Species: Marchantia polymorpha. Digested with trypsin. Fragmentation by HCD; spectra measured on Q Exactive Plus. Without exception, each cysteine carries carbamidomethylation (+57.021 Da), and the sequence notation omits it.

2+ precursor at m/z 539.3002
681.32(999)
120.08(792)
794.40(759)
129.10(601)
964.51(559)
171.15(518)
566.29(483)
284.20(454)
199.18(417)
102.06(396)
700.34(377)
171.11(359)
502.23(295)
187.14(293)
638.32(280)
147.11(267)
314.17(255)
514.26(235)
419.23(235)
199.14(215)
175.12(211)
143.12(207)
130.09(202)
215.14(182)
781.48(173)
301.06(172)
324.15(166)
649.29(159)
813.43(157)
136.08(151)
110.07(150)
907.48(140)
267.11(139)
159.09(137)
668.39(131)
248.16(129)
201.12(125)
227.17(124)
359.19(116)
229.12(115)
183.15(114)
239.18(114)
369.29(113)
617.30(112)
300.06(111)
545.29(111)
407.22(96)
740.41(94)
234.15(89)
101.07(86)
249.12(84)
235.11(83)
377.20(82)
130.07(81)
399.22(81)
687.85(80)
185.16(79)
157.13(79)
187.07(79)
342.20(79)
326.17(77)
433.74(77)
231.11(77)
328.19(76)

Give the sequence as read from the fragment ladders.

The precursor sits at m/z 539.3002 with charge 2+, so the neutral mass is 1076.586 Da.

y-ion ladder, read starting at the C-terminus, from H2O plus a proton (19.018):
y1 147.11: +128.09 = K
y2 234.15: +87.04 = S
y4 419.23: +185.08 = a gap (could be A + N, or G + Q, in either order)
y5 566.29: +147.06 = F
y6 681.32: +115.03 = D
y7 794.40: +113.08 = L/I
y8 907.48: +113.08 = L/I
y9 964.51: +57.03 = G
Step from the final y ion to the whole peptide (MH+): 113.08 = L/I

b ladder, starting at 1.007 for a proton, read from the N-terminus:
b2 171.11: +170.10 = a gap (could be A + V, or G + L/I, in either order)
b3 284.20: +113.09 = L/I

From these steps alone: LGLLDF(185.08 Da)SK. Mass does not tell L from I, so L stands for either.

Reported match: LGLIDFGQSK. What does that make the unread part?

GQ accounts for the 185.08 gap (calc. 185.080).
Peptide mass: 1076.587 Da (calculated).

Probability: 99%
Assigned peaks: 147.11 (y1) | 234.15 (y2) | 419.23 (y4) | 566.29 (y5) | 681.32 (y6) | 794.40 (y7) | 907.48 (y8) | 964.51 (y9) | 171.11 (b2) | 284.20 (b3) | 129.10 (y1-18) | 130.09 (y1-17) | 143.12 (a2) | 342.20 (internal LID) | 399.22 (internal GLID) | 101.07 (immonium Q) | 120.08 (immonium F)